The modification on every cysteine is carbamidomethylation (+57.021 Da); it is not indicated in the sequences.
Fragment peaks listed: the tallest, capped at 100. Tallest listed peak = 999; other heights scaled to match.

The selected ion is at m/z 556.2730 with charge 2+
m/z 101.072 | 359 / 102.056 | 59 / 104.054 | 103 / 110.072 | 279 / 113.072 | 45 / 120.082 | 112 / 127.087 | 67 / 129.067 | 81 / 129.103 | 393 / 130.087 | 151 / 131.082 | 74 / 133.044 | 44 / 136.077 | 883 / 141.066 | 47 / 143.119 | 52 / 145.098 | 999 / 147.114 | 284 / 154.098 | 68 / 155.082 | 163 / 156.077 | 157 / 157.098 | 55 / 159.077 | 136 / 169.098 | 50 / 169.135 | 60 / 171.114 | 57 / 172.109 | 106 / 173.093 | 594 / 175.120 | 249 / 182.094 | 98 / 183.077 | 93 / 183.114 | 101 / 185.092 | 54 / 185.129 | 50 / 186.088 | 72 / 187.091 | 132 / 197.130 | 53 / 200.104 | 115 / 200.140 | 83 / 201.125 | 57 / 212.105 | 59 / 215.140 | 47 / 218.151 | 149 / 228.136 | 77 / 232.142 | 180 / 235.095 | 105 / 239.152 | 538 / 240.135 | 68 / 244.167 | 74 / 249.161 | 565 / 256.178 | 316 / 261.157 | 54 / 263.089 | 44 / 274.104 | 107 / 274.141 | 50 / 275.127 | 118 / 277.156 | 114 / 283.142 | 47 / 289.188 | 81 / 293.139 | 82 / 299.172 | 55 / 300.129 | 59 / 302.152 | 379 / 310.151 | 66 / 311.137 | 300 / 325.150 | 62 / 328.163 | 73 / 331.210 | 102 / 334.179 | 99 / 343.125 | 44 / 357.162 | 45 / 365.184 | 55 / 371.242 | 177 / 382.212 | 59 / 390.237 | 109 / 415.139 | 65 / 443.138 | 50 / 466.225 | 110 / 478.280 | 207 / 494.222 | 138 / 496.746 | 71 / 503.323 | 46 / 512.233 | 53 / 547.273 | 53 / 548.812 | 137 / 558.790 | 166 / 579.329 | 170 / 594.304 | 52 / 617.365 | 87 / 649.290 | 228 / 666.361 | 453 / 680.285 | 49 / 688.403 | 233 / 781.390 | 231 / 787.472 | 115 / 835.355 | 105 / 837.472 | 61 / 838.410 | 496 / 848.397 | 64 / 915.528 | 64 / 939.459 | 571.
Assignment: TATGDSTFVGR (0.99)
PTMs: none; Calculated mass: 1110.5306 Da; Error: +0.8 ppm; Termini: one end was not made by the enzyme; Order not fixed by the main ion series: T1-A2
Annotation: immonium F = 120.082 | a(2) = 145.098 | b(2)-H2O = 155.082 | b(2) = 173.093 | y(1) = 175.120 | y(2) = 232.142 | internal-TGD = 274.104 | b(3) = 274.141 | y(3) = 331.210 | y(4) = 478.280 | y(10)-H2O 2+ = 496.746 | p-H2O 2+ = 547.273 | y(5) = 579.329 | y(6) = 666.361 | y(7) = 781.390 | y(8) = 838.410 | y(9) = 939.459

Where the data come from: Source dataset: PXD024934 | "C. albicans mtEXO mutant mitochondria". Taxon: Candida albicans. The sample: material: isolated mitochondria; extract: FASP trypsin digest. Peptides were produced with trypsin as the protease. The measurements used LTQ Orbitrap Elite as the mass spectrometer and HCD for fragmentation.